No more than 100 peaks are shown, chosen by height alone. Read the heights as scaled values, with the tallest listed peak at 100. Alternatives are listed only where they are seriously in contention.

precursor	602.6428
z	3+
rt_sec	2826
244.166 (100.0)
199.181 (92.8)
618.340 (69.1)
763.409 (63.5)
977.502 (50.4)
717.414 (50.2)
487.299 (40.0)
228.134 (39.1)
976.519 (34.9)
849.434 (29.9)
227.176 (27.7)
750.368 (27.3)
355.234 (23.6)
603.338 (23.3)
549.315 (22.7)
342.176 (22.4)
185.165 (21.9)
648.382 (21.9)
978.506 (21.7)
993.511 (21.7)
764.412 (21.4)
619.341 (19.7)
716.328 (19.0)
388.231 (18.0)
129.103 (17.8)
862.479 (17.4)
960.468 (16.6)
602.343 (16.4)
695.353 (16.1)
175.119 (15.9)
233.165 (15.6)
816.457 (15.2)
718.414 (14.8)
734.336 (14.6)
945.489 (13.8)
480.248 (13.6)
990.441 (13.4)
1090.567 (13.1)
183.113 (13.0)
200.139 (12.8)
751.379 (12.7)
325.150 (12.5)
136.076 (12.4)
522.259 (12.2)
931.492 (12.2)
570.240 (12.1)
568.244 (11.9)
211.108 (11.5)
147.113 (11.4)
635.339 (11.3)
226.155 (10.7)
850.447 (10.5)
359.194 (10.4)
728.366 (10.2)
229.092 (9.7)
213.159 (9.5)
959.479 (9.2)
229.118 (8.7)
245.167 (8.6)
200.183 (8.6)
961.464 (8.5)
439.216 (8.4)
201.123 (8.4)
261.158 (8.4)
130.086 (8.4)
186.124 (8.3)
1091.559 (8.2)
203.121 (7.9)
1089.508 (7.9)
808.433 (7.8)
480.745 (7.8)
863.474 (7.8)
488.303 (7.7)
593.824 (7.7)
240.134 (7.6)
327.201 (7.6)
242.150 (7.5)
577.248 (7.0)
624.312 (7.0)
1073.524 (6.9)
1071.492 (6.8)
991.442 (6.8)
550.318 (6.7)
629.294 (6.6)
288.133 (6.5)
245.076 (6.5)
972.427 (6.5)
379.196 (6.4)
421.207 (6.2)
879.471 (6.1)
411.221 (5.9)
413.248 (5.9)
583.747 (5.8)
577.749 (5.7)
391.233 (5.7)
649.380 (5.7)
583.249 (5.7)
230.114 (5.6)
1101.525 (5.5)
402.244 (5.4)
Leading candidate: EKYPEVEDVVMVNVR
Estimated probability: 0.99
Alternatives: -
Formula: C79H128N20O26S
Error: +2.0 ppm
Protein's organism: Psylliodes chrysocephalus
Stretches of unproven order: E1-Y3, P4-D8, N13-V14
Assignments: 136.076 imm(Y); 175.119 y1; 211.108 b3²⁺; 240.134 b2-H2O; 388.231 y3; 421.207 b3; 487.299 y4; 488.303 y4+i; 522.259 y9-NH3²⁺; 570.240 int. PEVED; 618.340 y5; 619.341 y5+i; 629.294 b5-H2O; 717.414 y6; 718.414 y6+i; 728.366 b6-H2O; 972.427 b8-H2O; 990.441 b8; 991.442 b8+i; 1071.492 b9-H2O; 1089.508 b9
Probable second peptide in the scan: LIQVDLYDPK, charge 2, m/z 602.33; its peaks: 147.113 y1; 227.176 b2; 244.166 y2; 355.234 b3; 359.194 y3; 635.339 y5; 750.368 y6; 849.434 y7

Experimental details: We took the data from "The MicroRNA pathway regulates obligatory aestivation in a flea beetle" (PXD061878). The sample material stems from Psylliodes chrysocephalus. Sample details: material: whole body, adult females (pool of 4). The sample was digested using trypsin. Instrument used: Q Exactive. Fragmentation used: HCD.